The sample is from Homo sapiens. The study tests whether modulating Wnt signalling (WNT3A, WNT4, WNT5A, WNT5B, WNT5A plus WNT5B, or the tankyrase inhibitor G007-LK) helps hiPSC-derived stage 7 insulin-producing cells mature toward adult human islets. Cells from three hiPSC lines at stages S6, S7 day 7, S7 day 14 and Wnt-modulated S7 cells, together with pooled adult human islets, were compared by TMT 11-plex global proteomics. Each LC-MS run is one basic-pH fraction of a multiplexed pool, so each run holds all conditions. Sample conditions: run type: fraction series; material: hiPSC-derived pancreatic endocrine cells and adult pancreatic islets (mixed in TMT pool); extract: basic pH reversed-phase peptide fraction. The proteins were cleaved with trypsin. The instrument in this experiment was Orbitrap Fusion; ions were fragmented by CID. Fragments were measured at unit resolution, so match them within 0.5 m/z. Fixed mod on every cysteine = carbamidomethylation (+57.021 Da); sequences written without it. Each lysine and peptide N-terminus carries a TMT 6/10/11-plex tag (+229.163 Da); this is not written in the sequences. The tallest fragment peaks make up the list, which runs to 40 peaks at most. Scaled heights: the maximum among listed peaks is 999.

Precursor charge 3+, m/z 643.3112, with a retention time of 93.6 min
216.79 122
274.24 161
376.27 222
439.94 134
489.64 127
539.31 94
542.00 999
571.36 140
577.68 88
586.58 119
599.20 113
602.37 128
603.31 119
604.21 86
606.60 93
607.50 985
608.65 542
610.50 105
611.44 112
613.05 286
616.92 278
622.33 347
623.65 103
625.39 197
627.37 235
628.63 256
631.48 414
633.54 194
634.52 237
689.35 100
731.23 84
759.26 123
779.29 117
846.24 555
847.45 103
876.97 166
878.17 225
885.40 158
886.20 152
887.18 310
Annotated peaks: 216.79 (y3++); 274.24 (y4++); 542.00 (y8++); 571.36 (b3); 577.68 (b7++); 599.20 (y9++); 731.23 (b4); 846.24 (b5)
Match: EVLCDFCLDDTRR
Confidence in the match: confident
Lower-ranked matches: none in contention
Chemical formula: C77[13C]4H131N22[15N]O27S2
Theoretical neutral mass: 1926.9131 Da
Error: -0.7 ppm
Matched intensity: 25%
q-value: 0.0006
Source protein: Tripartite motif-containing protein 16 (TRIM16, O95361)
Observed mass: 1926.912 Da
Order not shown by the fragments: E1-L3, F6-C7, L8-D9, T11-R13